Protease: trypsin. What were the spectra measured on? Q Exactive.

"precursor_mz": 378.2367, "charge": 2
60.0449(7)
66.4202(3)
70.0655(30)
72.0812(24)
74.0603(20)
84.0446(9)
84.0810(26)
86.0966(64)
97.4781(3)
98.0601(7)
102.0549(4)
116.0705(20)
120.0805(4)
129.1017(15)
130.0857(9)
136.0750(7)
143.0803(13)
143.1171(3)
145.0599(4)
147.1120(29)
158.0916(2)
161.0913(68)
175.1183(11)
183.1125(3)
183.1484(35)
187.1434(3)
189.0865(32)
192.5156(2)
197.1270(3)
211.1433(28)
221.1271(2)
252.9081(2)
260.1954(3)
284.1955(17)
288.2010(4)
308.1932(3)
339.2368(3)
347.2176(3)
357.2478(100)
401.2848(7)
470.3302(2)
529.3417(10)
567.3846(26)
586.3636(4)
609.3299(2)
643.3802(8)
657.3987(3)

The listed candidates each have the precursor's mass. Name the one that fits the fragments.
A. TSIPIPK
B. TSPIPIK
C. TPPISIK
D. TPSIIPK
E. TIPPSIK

Best fit: B
b and y ions matched in the spectrum: 5 for A, 7 for B, 2 for C, 3 for D and 2 for E.

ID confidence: 99%
Labelled peaks: 60.0449 [imm. S]; 70.0655 [imm. P]; 74.0603 [a1+]; 84.0810 [imm. K-NH3]; 86.0966 [imm. L/I]; 129.1017 [y1-H2O+]; 130.0857 [y1-NH3+]; 147.1120 [y1+]; 161.0913 [a2+]; 183.1484 [int PI-CO]; 189.0865 [b2+]; 211.1433 [int PI]; 260.1954 [y2+]; 284.1955 [y5++]; 308.1932 [int PIP]; 339.2368 [y3-H2O+]; 357.2478 [y3+]; 470.3302 [y4+]; 567.3846 [y5+]